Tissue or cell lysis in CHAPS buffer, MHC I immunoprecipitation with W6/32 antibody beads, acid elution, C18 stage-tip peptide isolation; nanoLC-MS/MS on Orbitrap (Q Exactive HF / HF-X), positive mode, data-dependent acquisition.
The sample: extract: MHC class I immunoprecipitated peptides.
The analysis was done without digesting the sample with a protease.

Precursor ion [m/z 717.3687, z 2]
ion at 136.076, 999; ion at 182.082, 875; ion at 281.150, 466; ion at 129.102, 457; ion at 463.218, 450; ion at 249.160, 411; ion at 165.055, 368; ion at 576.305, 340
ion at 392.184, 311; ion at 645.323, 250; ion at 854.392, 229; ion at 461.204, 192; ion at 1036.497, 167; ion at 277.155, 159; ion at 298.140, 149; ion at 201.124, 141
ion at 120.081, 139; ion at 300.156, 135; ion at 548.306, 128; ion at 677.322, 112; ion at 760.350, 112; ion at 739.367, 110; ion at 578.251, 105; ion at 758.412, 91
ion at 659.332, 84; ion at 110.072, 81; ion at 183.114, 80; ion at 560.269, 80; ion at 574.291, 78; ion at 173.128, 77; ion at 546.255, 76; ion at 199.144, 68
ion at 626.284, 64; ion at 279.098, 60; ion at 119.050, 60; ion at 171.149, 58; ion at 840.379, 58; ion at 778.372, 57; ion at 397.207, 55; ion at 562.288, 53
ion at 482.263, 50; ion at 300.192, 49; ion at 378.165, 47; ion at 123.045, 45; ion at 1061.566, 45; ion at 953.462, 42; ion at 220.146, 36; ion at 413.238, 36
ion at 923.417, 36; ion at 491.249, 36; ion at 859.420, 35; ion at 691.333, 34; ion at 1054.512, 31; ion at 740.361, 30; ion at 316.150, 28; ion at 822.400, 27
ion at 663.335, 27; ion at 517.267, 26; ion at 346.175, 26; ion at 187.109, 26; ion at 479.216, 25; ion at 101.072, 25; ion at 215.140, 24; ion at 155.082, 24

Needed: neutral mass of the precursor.
The neutral mass is 1432.723 Da, from (m/z − 1.00728) × 2.

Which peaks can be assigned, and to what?
imm Y 136.076
y1 182.082
y2 281.150
b4 463.218
a2 249.160
b5 576.305
b3 392.184
b7 854.392
b9-H2O 1036.497
b2 277.155
DVT-H2O internal 298.140
VT internal 201.124
LDA internal 300.156
a5 548.306
b6 739.367
VT-H2O internal 183.114
VT-CO internal 173.128
VV internal 199.144
YD internal 279.098
VV-CO internal 171.149
VTV internal 300.192
YDV internal 378.165
b8 953.462
LDAI internal 413.238
IYDV internal 491.249
b9 1054.512
DVT internal 316.150
YDVT internal 479.216

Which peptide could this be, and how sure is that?
YLDAIYDVTVVY (0.99)

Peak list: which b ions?
b2, b3, b4, b5, b6, b7, b8 and b9.

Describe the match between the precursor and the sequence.
Taking 717.3636 as the calculated m/z, the error equals +7.1 ppm.